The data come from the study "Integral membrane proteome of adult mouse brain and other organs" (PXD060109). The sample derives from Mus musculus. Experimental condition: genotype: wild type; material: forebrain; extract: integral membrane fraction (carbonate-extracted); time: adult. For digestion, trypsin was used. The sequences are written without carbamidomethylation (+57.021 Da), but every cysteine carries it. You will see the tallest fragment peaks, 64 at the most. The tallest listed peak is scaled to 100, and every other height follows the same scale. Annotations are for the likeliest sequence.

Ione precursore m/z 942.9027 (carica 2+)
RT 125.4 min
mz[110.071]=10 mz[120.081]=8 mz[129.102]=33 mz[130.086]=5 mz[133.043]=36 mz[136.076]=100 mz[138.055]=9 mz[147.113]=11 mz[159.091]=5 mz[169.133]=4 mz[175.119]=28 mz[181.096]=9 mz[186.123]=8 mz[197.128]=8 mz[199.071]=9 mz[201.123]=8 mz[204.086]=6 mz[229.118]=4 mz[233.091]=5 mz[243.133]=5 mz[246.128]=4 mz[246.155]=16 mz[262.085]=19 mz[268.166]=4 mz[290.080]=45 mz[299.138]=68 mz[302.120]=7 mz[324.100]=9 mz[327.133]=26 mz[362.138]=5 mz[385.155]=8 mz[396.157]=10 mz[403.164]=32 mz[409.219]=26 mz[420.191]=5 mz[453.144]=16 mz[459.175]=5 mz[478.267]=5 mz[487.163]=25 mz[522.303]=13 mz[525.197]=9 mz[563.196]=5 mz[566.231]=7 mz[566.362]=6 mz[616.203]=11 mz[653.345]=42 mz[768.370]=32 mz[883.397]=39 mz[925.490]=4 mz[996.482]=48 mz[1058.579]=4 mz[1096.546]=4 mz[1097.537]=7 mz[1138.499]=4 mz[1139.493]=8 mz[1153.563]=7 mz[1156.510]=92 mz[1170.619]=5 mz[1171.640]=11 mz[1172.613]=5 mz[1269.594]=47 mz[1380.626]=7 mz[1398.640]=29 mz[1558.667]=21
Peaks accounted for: 175.119 is y1 +R | 246.155 is y2 +A | 409.219 is y3 +Y | 522.303 is y4 +L | 653.345 is y5 +M | 768.370 is y6 +D | 883.397 is y7 +D | 996.482 is y8 +L | 1156.510 is y9 +C | 1269.594 is y10 +L | 1398.640 is y11 +E | 1558.667 is y12 +C | 327.133 is b2 +YY | 487.163 is b3 +C | 616.203 is b4 +E | 1138.499 is y9-H2O | 1139.493 is y9-NH3 | 1380.626 is y11-H2O | 299.138 is a2 | 201.123 is LD-CO internal | 229.118 is LD internal | 243.133 is EL internal | 262.085 is CE-CO internal | 290.080 is CE internal | 324.100 is YC internal | 385.155 is CEL-H2O internal | 403.164 is CEL internal | 453.144 is YCE internal | 563.196 is CELC internal | 566.231 is YCEL internal | 133.043 is Imm-C(cam) | 136.076 is Imm-Y
Suggested sequence: YYCELCLDDMLYAR (confidence 0.99)
Elemental formula: C82H121N19O26S3 | Calculated monoisotopic mass: 1883.7892 Da | Error: +0.9 ppm | Matched intensity: 79% | Protein match: Ras/Rap GTPase-activating protein SynGAP (Syngap1, F6SEU4) | Location: 280-293 | Protein's organism: Mus musculus | Neutral mass: 1883.791 Da | Order not fixed by the main ion series: none